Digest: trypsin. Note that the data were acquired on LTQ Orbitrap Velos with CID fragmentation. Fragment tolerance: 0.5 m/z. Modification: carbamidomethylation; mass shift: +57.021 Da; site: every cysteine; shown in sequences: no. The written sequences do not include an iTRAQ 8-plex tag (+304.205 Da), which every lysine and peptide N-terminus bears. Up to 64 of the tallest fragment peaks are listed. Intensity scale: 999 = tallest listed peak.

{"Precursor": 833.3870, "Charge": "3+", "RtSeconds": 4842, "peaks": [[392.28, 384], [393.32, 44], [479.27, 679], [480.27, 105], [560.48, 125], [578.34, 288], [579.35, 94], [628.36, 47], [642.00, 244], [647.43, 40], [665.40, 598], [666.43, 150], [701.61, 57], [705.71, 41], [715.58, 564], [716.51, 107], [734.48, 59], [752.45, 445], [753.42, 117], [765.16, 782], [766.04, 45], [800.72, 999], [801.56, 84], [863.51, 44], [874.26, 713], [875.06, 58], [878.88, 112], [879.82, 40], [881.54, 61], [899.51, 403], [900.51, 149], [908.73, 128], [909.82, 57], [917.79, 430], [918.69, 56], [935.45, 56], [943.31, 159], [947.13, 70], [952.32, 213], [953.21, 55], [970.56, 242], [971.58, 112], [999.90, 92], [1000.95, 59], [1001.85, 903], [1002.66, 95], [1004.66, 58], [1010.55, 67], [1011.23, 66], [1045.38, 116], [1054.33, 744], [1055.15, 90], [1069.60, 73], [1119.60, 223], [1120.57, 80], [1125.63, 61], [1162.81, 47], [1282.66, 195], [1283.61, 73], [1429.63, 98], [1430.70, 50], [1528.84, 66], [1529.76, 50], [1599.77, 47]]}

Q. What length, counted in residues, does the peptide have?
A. The peptide is 19 residues long.

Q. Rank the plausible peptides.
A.
1) EACPELDYFVAFSSVSCGR (high, 90%)

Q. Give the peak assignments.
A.
- 392.28: y3
- 479.27: y4
- 578.34: y5
- 752.45: y7
- 899.51: y8
- 970.56: y9
- 1069.60: y10
- 1004.66: b6
- 1119.60: b7
- 1282.66: b8
- 642.00: b8^2+
- 1429.63: b9
- 715.58: b9^2+
- 1528.84: b10
- 765.16: b10^2+
- 1599.77: b11
- 800.72: b11^2+
- 874.26: b12^2+
- 1010.55: b15^2+
- 1054.33: b16^2+
- 1162.81: b18^2+
- 881.54: y8-18
- 952.32: b14-18^2+
- 1001.85: b15-18^2+
- 1045.38: b16-18^2+
- 863.51: a5
- 560.48: b7^2+ or y5-18
- 665.40: y6 or b3
- 908.73: b13-18^2+ or y16-18^2+
- 917.79: y16^2+ or b13^2+
- 393.32: y3 M+1
- 480.27: y4 M+1
- 579.35: y5 M+1
- 753.42: y7 M+1
- 900.51: y8 M+1
- 971.58: y9 M+1
- 1120.57: b7 M+1
- 1283.61: b8 M+1
- 1430.70: b9 M+1
- 1529.76: b10 M+1

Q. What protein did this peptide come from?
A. Fatty acid synthase (Fasn, P12785, Rattus norvegicus), residues 2002 to 2020.